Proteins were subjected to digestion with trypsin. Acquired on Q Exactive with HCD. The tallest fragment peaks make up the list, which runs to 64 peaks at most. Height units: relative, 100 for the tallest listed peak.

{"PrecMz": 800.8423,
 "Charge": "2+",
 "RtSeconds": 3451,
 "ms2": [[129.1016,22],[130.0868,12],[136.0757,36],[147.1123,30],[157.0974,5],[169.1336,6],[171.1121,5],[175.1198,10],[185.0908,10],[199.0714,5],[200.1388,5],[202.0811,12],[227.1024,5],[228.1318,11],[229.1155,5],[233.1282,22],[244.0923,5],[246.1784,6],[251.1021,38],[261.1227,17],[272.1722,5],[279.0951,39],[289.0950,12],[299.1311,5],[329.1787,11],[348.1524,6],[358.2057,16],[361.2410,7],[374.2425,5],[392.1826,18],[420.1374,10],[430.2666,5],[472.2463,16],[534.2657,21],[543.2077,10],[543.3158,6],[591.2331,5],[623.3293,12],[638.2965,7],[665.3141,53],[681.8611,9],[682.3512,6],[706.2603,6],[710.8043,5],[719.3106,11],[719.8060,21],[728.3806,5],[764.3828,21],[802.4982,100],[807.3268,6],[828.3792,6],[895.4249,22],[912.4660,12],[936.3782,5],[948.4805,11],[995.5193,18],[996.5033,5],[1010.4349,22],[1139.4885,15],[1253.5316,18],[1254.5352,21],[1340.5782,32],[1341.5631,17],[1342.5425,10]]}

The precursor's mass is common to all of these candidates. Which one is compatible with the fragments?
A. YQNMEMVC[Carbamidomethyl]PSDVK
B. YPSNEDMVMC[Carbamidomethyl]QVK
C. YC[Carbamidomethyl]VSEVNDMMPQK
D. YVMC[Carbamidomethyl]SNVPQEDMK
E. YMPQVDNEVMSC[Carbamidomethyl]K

B = YPSNEDMVMC[Carbamidomethyl]QVK. The b and y ion matches total 3 for A, 17 for B, 2 for C, 2 for D and 2 for E.

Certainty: secure, 99%
Fragment ions:
ion	m/z
y1	147.1123
y2	246.1784
y3	374.2425
y4	534.2657
y5	665.3141
y6	764.3828
y7	895.4249
y8	1010.4349
y9	1139.4885
y10	1253.5316
y11	1340.5782
y12^2	719.3106
b2	261.1227
b3	348.1524
b5	591.2331
b6	706.2603
b8	936.3782
y1-H2O	129.1016
y1-NH3	130.0868
y12-NH3^2	710.8043
a2	233.1282
internal MC[Carbamidomethyl]Q	420.1374
immonium Y	136.0757
y10+i	1254.5352